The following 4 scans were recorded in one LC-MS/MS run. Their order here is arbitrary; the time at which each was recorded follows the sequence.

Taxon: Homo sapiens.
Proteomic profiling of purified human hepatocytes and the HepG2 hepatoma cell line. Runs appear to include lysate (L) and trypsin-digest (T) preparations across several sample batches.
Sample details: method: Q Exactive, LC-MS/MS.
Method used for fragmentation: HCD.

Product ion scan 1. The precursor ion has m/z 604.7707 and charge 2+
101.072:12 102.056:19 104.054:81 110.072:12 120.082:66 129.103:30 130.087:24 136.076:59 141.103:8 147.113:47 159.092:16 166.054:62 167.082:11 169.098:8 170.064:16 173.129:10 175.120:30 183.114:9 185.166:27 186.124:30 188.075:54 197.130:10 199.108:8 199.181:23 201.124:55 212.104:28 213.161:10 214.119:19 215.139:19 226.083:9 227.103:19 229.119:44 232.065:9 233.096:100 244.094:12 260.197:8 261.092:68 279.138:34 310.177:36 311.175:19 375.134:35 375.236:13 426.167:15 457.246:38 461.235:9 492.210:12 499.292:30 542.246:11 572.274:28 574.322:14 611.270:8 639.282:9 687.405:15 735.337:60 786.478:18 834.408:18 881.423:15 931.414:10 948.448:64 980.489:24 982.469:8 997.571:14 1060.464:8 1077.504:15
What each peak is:
y1 +K 147.113
y2 +Y 310.177
y3 +F 457.246
y4 +D 572.274
y5 +Y 735.337
y6 +V 834.408
y7 +N 948.448
b2 +ME 261.092
b3 +N 375.134
y1-H2O 129.103
y1-NH3 130.087
y8-NH3 1060.464
a2 233.096
int(NV-CO) 186.124
int(NV) 214.119
int(EN-H2O) 226.083
int(EN) 244.094
int(YDF) 426.167
int(NVYD) 492.210
imm E 102.056
imm M 104.054
imm F 120.082
imm Y 136.076
Candidate sequences:
1) MENVYDFYK	99%
Retention time: 113.6 min

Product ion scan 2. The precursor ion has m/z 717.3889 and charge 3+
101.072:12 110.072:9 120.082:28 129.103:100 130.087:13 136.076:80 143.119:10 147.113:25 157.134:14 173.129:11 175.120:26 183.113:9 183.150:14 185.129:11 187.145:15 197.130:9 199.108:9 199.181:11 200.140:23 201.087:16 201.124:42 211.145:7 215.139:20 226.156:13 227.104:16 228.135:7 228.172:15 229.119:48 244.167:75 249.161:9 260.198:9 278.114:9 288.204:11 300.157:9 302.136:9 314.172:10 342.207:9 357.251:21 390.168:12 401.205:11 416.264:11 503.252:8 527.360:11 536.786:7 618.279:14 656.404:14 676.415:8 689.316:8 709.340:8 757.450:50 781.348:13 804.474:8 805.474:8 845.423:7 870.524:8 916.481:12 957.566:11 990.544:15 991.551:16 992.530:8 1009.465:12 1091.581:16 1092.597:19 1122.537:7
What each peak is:
y1 +K 147.113
y2 +P 244.167
y3 +L 357.251
y5 +AV 527.360
y6 +E 656.404
y7 +T 757.450
y9 +SL 957.566
b2 +VK 228.172
b8 916.481
y1-H2O 129.103
y1-NH3 130.087
y2-H2O 226.156
b2-NH3 211.145
int(LDA) 300.157
int(TEA) 302.136
int(PEY) 390.168
int(TEAV) 401.205
int(PEYL) 503.252
int(PEYLD) 618.279
int(PEYLDA) 689.316
imm Y 136.076
Candidate sequences:
1) VKPEYLDAYNSLTEAVLPK	99%
Retention time: 173.0 min

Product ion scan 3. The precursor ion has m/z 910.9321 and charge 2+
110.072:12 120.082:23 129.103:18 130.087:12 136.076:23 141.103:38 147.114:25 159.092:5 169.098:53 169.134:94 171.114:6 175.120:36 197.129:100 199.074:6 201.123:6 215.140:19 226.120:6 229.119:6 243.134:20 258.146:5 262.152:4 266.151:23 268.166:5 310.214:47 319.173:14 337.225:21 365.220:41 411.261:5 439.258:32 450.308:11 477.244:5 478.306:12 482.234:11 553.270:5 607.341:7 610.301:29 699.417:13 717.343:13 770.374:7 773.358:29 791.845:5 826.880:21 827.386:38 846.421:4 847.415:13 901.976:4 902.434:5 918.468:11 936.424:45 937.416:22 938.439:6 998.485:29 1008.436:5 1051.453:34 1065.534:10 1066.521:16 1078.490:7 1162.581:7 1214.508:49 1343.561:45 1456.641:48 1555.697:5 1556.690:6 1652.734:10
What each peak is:
y1 +R 175.120
y2 +S 262.152
y3 +G 319.173
y4 +Y 482.234
y5 +A 553.270
y6 +G 610.301
y7 +Y 773.358
y8 +Y 936.424
y9 +D 1051.453
y10 +Y 1214.508
y11 +E 1343.561
y12 +L 1456.641
y13 +V 1555.697
y14++ +P 826.880
b2 +PA 169.098
b3 +P 266.151
b4 +V 365.220
b5 +L 478.306
b6 +E 607.341
a2 141.103
a4 337.225
a5 450.308
int(PV-CO) 169.134
int(PV) 197.129
int(LE-CO) 215.140
int(LE) 243.134
int(APV) 268.166
int(PVL) 310.214
int(PVLE) 439.258
int(PVLEYD) 717.343
imm Y 136.076
y14++ iso1 827.386
y13 iso1 1556.690
Candidate sequences:
1) PAPVLEYDYYGAYGSR	99%
Retention time: 133.3 min

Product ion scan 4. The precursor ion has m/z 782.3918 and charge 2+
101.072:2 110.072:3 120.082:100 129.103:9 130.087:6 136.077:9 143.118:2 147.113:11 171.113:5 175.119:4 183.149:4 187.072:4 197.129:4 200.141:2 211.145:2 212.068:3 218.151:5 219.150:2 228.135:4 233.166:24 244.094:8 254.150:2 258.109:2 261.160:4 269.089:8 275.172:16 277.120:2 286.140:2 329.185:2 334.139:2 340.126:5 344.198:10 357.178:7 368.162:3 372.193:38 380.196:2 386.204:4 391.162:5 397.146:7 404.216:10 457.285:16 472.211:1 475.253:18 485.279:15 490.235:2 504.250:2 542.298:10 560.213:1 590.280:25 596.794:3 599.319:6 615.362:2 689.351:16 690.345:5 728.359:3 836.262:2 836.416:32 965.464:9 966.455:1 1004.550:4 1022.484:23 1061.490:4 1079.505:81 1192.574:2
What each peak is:
y1 +K 147.113
y2 +A 218.151
y3 +G 275.172
y4 +E 404.216
y5 +A 475.253
y6 +D 590.280
y7 +V 689.351
y8 +F 836.416
y9 +E 965.464
y10 +G 1022.484
y11 +G 1079.505
y12++ +I 596.794
b3 +[Gln->pyro-Glu]-QLF 372.193
b4 +I 485.279
b5 +G 542.298
b6 +G 599.319
b7 +E 728.359
y1-H2O 129.103
y1-NH3 130.087
y2-H2O 200.141
y4-H2O 386.204
y11-H2O 1061.490
a2 197.129
a3 344.198
a4 457.285
int(IG-CO) 143.118
int(IG) 171.113
int(GE) 187.072
int(IGG) 228.135
int(LF-CO) 233.166
int(GGE) 244.094
int(AEG) 258.109
int(LF) 261.160
int(EF) 277.120
int(VDA) 286.140
int(GEF) 334.139
int(IGGE) 357.178
int(GGEF) 391.162
imm Q 101.072
imm F 120.082
Candidate sequences:
1) [Gln->pyro-Glu]-QLFIGGEFVDAEGAK	99%
Retention time: 199.2 min